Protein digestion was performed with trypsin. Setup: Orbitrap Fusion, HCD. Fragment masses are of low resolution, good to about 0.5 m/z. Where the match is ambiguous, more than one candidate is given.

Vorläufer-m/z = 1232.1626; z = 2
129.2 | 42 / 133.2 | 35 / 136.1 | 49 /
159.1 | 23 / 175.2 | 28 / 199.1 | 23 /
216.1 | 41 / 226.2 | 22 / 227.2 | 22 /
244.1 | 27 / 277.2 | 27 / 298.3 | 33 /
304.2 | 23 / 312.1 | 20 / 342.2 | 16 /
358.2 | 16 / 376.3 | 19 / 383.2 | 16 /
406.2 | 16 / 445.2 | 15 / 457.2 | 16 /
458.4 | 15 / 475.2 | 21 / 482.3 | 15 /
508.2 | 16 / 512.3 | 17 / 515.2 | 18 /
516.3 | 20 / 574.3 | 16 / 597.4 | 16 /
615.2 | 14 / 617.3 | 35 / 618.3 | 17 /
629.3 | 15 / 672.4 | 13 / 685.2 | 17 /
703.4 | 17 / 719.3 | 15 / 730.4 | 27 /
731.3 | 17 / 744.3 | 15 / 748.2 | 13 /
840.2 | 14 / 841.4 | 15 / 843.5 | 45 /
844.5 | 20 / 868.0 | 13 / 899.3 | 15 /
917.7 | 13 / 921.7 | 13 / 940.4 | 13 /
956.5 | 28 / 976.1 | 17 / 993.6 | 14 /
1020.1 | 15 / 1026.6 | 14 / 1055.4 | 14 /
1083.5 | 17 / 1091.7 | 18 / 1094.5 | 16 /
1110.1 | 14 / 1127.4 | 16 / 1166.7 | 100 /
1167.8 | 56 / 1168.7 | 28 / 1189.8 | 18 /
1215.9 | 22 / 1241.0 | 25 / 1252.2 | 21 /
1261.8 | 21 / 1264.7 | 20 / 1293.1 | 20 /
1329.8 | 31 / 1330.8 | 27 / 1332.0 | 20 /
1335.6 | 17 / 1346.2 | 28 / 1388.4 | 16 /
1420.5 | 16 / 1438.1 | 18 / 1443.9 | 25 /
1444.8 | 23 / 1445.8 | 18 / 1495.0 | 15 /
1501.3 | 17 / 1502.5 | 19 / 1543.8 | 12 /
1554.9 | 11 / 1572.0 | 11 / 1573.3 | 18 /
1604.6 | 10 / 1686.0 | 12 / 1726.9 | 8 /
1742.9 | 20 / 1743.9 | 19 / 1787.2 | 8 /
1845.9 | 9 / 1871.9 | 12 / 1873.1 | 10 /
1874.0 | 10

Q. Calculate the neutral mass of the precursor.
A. The m/z less the proton mass (1.00728), all multiplied by 2, is 2462.311 Da.

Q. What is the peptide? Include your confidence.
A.
- YLESVEGNQNYPLLLLTLVER [firm]

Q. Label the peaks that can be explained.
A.
y1: 175.2
b2: 277.2
y2: 304.2
b3: 406.2
b4-H2O: 475.2
y4: 516.3
b5-H2O: 574.3
y5: 617.3
y5 iso1: 618.3
y6: 730.4
y7: 843.5
y7 iso1: 844.5
y8: 956.5
y10: 1166.7
y10 iso1: 1167.8
y11: 1329.8
y11 iso1: 1330.8
y12: 1443.9
y12 iso1: 1444.8
y13-NH3: 1554.9
y13: 1572.0
y14: 1686.0
y15: 1742.9
y15 iso1: 1743.9
y16: 1871.9

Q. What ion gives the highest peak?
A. The annotation at m/z 1166.7 is y10, which stands for the last 10 residues (PLLLLTLVER), charge 1+.